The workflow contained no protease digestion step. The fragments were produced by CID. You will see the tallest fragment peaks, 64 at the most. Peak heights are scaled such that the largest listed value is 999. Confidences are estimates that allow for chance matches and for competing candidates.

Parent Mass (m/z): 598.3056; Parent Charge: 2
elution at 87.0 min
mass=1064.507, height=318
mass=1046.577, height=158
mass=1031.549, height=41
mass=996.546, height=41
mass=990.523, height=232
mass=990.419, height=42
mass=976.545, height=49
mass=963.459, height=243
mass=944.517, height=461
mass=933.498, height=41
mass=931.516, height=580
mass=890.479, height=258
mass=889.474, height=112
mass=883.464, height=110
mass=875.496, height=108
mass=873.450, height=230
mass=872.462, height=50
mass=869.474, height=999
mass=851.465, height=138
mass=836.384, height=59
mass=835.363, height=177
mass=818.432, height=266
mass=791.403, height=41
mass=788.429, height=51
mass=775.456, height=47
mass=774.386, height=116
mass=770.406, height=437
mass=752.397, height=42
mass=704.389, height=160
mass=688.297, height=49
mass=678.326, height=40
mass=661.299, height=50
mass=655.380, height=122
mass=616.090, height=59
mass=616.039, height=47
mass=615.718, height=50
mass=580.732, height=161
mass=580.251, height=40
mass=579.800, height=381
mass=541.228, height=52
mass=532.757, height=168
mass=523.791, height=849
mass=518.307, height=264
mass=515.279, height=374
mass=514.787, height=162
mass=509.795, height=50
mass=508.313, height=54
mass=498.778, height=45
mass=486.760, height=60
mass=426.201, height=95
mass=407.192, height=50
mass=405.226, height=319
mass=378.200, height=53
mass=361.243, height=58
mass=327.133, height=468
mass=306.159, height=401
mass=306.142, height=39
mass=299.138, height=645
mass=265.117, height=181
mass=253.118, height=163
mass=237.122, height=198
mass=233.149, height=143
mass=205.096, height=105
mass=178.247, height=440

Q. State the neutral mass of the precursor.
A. It is 1194.597 Da, since (m/z − 1.00728) × 2 gives that value.

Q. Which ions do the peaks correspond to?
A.
y2 +TL 233.15
y3 +K 361.24
y4 +F 508.31
y5 +F 655.38
y6 +D 770.41
y7 +V 869.47
b2 +YY 327.13
b3 +V 426.20
b4 +D 541.23
b5 +F 688.30
b6 +F 835.36
b7 +K 963.46
b8 +T 1064.51
b8++ 532.76
y6-H2O 752.40
y7-H2O 851.47
a2 299.14

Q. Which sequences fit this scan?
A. YYVDFFKTL [0.99]
Probable co-eluting peptide: TYLNWLVRM, 2+, precursor 598.32. Ions: b2 265.12, y2 306.16, b3 378.20, y3 405.23, y4 518.31, b5 678.33, y5 704.39, b6 791.40, y6 818.43, b7 890.48, y7 931.52, b8 1046.58